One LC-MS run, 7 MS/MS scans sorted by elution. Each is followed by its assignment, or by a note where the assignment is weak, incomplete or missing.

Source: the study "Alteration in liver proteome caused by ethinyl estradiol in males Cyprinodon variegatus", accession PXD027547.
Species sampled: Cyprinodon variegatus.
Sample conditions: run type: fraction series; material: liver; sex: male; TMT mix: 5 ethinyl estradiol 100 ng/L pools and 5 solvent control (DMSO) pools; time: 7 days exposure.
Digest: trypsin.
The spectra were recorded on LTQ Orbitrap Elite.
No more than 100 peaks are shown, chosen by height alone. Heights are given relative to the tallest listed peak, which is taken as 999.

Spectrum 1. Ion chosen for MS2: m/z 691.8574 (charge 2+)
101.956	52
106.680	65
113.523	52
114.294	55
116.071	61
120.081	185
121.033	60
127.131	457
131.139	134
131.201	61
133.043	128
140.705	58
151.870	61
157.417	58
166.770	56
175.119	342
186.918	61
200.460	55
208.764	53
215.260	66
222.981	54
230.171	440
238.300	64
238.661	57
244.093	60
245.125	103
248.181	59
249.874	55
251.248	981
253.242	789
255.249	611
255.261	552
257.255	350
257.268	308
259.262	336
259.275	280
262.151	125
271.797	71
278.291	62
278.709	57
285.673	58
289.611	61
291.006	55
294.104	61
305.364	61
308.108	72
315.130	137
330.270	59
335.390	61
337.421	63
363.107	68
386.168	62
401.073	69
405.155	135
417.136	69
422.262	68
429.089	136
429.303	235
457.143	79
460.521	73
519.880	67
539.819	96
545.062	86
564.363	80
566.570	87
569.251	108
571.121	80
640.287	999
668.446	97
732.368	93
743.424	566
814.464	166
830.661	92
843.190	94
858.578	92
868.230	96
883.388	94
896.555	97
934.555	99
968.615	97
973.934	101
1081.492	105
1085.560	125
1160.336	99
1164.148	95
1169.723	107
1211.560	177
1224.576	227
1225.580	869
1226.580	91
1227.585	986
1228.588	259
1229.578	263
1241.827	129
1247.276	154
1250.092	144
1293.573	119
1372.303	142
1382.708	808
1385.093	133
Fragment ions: 175.119 -> y1 +R, 262.151 -> y2 +S, 569.251 -> y4 +FC[Carbamidomethyl], 640.287 -> y5 +A, 429.303 -> b2 +K[TMT6plex]A, 743.424 -> b5 +AQD, 814.464 -> b6 +A, 245.125 -> y2-NH3, 405.155 -> y3-NH3, 330.270 -> a1, 1382.708 -> parent, 120.081 -> imm. F, 133.043 -> imm. C(cam), 230.171 -> cleaved tag, 127.131 -> tag reporter, 131.139 -> tag reporter
Best match: K[TMT6plex]AAQDAFC[Carbamidomethyl]SR (prob. 75%); alternatively [TMT6plex]-KAAQDAFC[Carbamidomethyl]SR (prob. 5%); alternatively something else (prob. 20%)

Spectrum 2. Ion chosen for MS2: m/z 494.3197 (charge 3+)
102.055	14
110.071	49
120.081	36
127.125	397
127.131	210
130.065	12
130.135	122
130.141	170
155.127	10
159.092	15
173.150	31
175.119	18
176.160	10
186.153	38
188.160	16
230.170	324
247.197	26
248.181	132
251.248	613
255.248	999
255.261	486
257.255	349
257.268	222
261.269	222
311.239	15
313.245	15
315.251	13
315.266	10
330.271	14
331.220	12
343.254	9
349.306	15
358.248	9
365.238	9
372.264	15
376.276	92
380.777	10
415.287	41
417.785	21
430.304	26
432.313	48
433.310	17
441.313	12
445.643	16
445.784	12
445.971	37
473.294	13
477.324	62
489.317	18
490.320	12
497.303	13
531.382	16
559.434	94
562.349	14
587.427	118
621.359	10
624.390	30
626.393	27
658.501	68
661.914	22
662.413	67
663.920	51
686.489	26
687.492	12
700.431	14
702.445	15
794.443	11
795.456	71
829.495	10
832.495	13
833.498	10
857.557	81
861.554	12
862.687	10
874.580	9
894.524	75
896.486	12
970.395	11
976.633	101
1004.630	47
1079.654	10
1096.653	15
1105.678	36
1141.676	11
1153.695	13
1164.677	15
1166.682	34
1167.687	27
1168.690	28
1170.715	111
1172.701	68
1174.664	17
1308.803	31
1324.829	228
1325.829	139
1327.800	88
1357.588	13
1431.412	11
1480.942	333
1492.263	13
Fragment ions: 376.276 -> y1 +K[TMT6plex], 477.324 -> y2 +T, 624.390 -> y3 +F, 795.456 -> y5 +GN, 894.524 -> y6 +V, 587.427 -> b1 +[TMT6plex]-K[TMT6plex], 372.264 -> b3^2 +VG, 857.557 -> b4 +N, 1004.630 -> b5 +F, 1105.678 -> b6 +T, 559.434 -> a1, 658.501 -> a2, 976.633 -> a5, 1480.942 -> parent, 120.081 -> imm. F, 230.170 -> cleaved tag, 127.125 -> tag reporter, 127.131 -> tag reporter, 130.135 -> tag reporter, 130.141 -> tag reporter
Best match: [TMT6plex]-K[TMT6plex]VGNFTK[TMT6plex] (prob. 90%)

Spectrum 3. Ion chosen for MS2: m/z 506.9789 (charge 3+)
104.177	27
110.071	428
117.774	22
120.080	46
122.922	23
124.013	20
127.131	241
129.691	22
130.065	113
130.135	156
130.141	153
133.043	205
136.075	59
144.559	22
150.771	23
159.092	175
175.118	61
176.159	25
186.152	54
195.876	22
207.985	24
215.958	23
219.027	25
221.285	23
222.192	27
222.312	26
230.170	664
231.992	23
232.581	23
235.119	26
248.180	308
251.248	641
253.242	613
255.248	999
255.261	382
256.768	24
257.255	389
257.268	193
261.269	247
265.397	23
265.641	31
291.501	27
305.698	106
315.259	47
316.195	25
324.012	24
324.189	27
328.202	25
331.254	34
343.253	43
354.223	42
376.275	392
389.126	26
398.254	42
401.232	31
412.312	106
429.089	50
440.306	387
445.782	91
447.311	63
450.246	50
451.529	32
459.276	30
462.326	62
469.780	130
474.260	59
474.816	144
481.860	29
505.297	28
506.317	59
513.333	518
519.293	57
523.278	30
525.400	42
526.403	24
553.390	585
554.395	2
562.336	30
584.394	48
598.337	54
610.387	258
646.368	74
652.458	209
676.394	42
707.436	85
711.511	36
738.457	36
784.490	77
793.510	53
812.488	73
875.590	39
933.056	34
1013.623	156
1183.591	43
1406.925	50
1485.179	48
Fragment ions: 376.275 -> y1 +K[TMT6plex], 513.333 -> y2 +H, 610.387 -> y3 +P, 305.698 -> y3^2, 707.436 -> y4 +P, 354.223 -> y4^2, 440.306 -> b2 +[TMT6plex]-PL, 553.390 -> b3 +L, 652.458 -> b4 +V, 812.488 -> b5 +C[Carbamidomethyl], 412.312 -> a2, 525.400 -> a3, 784.490 -> a5, 110.071 -> imm. H, 133.043 -> imm. C(cam), 230.170 -> cleaved tag, 127.131 -> tag reporter, 130.135 -> tag reporter, 130.141 -> tag reporter, 526.403 -> a3 M+1, 554.395 -> b3 M+1
Best match: [TMT6plex]-PLLVC[Carbamidomethyl]PPHK[TMT6plex] (prob. 99%)

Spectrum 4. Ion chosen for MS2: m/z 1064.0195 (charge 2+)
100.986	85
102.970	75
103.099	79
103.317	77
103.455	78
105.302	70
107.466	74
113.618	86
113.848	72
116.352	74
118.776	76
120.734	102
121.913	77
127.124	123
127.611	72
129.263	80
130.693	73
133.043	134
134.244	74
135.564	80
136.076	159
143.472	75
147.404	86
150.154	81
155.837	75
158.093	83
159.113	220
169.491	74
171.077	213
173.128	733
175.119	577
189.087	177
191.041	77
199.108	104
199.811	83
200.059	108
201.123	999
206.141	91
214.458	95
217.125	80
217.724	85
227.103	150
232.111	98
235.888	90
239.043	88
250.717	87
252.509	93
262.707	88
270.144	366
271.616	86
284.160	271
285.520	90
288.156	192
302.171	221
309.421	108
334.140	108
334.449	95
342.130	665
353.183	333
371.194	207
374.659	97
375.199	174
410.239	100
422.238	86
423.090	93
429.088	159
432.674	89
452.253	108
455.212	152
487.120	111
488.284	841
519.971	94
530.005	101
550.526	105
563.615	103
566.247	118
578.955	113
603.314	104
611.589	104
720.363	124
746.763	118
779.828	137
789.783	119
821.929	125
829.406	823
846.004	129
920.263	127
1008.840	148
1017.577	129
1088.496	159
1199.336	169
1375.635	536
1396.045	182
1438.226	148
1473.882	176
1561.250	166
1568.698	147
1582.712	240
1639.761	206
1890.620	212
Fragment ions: 175.119 -> y1 +R, 375.199 -> y3 +AE, 488.284 -> y4 +I, 603.314 -> y5 +D, 829.406 -> y7 +PE, 1088.496 -> y9 +C[Carbamidomethyl]V, 201.123 -> b2 +SL, 302.171 -> b3 +T, 1639.761 -> b15, 158.093 -> y1-NH3, 284.160 -> b3-H2O, 371.194 -> b4-H2O, 173.128 -> a2, 270.144 -> int TSV-H2O, 288.156 -> int TSV, 342.130 -> int PED, 455.212 -> int PEDI, 133.043 -> imm. C(cam), 136.076 -> imm. Y, 127.124 -> tag reporter
Best match: SLTSVTYSSLC[Carbamidomethyl]VPEDIAER (prob. 99%)

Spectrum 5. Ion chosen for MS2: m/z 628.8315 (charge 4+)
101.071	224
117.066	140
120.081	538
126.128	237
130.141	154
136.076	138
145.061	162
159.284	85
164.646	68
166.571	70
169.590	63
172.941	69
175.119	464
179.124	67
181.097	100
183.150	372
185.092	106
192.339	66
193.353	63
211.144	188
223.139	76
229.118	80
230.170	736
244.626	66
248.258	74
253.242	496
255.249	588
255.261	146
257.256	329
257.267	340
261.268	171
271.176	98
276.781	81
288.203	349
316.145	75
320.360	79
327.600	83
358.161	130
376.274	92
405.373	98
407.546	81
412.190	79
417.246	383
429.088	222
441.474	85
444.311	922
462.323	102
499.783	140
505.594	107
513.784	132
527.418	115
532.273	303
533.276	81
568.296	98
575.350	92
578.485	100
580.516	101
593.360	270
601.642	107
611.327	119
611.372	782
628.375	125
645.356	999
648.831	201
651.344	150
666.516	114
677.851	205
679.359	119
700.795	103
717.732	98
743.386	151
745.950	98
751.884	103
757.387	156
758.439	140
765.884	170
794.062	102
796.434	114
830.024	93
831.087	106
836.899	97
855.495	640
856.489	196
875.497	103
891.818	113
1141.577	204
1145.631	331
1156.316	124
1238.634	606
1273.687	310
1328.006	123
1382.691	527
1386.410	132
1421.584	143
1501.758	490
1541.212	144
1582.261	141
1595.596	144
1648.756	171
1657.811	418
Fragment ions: 175.119 -> y1 +R, 288.203 -> y2 +L, 417.246 -> y3 +E, 532.273 -> y4 +D, 645.356 -> y5 +I, 758.439 -> y6 +I, 855.495 -> y7 +P, 145.061 -> b2 +SG, 1382.691 -> b10, 1657.811 -> b12 +FQ, 271.176 -> y2-NH3, 117.066 -> a2, 358.161 -> int IDE, 568.296 -> int PIIDE, 101.071 -> imm. Q, 120.081 -> imm. F, 136.076 -> imm. Y, 230.170 -> cleaved tag, 126.128 -> tag reporter, 130.141 -> tag reporter, 533.276 -> y4 M+1
Best match: SGPDFRDYSK[TMT6plex]FQPIIDELR (prob. 99%)

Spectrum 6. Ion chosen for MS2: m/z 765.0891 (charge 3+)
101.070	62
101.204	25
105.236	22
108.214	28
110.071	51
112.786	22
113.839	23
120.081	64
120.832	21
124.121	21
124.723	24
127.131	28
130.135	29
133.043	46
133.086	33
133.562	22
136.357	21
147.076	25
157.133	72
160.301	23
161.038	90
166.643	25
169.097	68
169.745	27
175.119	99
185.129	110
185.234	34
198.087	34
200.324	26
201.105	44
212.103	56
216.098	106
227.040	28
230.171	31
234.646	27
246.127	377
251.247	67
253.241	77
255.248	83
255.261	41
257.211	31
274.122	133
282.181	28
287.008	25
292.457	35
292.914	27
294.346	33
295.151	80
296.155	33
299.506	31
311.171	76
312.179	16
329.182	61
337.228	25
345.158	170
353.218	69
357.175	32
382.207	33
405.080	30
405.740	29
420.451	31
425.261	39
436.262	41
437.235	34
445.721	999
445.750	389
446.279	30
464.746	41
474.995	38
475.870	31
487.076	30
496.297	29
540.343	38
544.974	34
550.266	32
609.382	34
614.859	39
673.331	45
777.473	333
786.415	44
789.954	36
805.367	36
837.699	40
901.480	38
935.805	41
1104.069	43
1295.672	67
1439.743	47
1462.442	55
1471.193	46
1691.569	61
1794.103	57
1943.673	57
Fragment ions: 175.119 -> y1 +R, 312.179 -> y2 +H, 425.261 -> y3 +I, 496.297 -> y4 +A, 609.382 -> y5 +I, 777.473 -> y7 +PA, 1295.672 -> y11, 274.122 -> b2 +C[Carbamidomethyl]I, 345.158 -> b3 +A, 673.331 -> b6 +LSQ, 786.415 -> b7 +L, 295.151 -> y2-NH3, 133.043 -> a1, 246.127 -> a2, 282.181 -> int PAI, 311.171 -> int LSQ-H2O, 329.182 -> int LSQ, 353.218 -> int PAIA, 357.175 -> int VEQ, 101.070 -> imm. Q, 110.071 -> imm. H, 120.081 -> imm. F, 127.131 -> tag reporter, 130.135 -> tag reporter, 296.155 -> y2-NH3 M+1
Best match: C[Carbamidomethyl]IALSQLLVEQNFPAIAIHR (prob. 99%)

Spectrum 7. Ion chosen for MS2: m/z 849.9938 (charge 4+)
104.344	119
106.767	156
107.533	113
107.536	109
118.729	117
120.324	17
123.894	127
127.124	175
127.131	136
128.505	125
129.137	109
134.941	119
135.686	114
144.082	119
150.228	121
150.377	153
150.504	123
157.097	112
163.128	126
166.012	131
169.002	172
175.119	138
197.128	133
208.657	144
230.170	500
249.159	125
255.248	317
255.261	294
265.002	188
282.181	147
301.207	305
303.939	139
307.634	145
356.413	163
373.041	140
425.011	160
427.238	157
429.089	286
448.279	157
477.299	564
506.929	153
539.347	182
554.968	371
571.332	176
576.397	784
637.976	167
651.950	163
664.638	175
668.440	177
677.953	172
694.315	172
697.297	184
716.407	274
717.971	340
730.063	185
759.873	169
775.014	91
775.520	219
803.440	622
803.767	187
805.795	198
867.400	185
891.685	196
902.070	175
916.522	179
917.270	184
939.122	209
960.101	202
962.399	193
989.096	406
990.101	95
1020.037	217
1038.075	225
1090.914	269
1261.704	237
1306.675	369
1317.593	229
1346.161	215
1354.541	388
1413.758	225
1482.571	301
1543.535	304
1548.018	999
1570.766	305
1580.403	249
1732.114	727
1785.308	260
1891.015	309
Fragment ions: 175.119 -> y1 +R, 716.407 -> y6, 803.440 -> y7 +S, 916.522 -> y8 +I, 1306.675 -> y12, 301.207 -> b1 +[TMT6plex]-A, 576.397 -> b7^2, 668.440 -> b9^2 +PS, 717.971 -> b10^2 +V, 1548.018 -> b11 +L, 1732.114 -> b13 +PS, 989.096 -> b15^2 +MN, 282.181 -> int PIA, 230.170 -> cleaved tag, 127.124 -> tag reporter, 127.131 -> tag reporter, 129.137 -> tag reporter
Best match: [TMT6plex]-APIAVLK[TMT6plex]PSVLPSMNLGGFEISPPVTFR via the M+1 peak (prob. 90%)